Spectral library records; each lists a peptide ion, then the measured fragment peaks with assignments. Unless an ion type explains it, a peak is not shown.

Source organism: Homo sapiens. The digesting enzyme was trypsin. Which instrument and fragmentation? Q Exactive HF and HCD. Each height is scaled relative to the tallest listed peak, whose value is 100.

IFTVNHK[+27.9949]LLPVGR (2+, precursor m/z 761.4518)
(120.081 100) "Imm-F"
(175.119 92) "y1"
(110.071 76) "Imm-H"
(428.260 72) "y4"
(1061.620 62) "y9"
(810.516 46) "y7"
(947.574 42) "y8"
(261.159 40) "b2"
(654.426 33) "y6"
(344.196 30) "b3-H2O"
(233.165 29) "a2"
(474.291 27) "y8 2+"
(541.346 26) "y5"
(631.371 25) "y11 2+"
(752.932 25) "prec-NH3 2+"
(1261.737 23) "y11"
(362.206 19) "b3"
Confidence: highly likely, 90%